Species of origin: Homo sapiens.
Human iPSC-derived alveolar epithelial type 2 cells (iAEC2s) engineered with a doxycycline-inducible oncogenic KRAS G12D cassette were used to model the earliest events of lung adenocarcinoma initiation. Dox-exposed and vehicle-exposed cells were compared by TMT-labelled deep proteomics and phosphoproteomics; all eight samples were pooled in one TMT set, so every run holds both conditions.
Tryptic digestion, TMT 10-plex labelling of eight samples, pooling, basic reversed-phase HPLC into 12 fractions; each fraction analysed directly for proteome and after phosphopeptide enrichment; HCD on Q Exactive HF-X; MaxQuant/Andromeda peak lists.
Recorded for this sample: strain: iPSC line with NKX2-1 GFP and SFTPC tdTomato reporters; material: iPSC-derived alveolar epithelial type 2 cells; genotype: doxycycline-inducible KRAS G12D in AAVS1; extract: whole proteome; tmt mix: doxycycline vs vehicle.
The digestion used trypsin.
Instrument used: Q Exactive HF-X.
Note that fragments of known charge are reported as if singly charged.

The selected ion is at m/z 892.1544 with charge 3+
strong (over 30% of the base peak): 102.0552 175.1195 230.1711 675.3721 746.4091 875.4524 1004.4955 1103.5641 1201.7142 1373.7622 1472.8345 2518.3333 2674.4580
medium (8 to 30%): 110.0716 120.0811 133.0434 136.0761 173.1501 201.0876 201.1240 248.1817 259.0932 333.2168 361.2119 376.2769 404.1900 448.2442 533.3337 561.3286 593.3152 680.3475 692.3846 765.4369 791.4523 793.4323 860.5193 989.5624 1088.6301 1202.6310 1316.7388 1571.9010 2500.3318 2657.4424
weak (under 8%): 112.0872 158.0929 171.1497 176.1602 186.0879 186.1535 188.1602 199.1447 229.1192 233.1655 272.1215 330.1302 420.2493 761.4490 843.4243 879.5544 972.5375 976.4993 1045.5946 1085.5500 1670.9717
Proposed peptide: (tmt)-MSINAEEVVVGDLVEVK(tmt)GGDR, probability 99%
Modifications: a TMT 6/10/11-plex tag on the N-terminus and a TMT 6/10/11-plex tag on K17
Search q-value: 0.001
Protein: Sodium/potassium-transporting ATPase subunit alpha-1 (ATP1A1, P05023)
Location: 178-198
Residues the ladder does not order: G18-D20
Marked peaks:
- imm E, 102.0552
- imm R-NH3, 112.0872
- y1-NH3, 158.0929
- internal-VV-CO, 171.1497
- y1, 175.1195
- internal-NA, 186.0879
- internal-VV, 199.1447
- internal-AE, 201.0876
- internal-SI, 201.1240
- internal-EV, 229.1192
- cleaved tag, 230.1711
- internal-EE, 259.0932
- internal-AEE, 330.1302
- a1, 333.2168
- b1, 361.2119
- y4, 404.1900
- a2, 420.2493
- b2, 448.2442
- a3, 533.3337
- b3, 561.3286
- b4, 675.3721
- b5, 746.4091
- y5, 761.4490
- y6, 860.5193
- b6, 875.4524
- y7-NH3, 972.5375
- a7, 976.4993
- y7, 989.5624
- b7, 1004.4955
- b8-H2O, 1085.5500
- y8, 1088.6301
- b8, 1103.5641
- y9, 1201.7142
- b9, 1202.6310
- y10, 1316.7388
- y11, 1373.7622
- y12, 1472.8345
- y13, 1571.9010
- y14, 1670.9717
- b20, 2500.3318
- prec, 2674.4580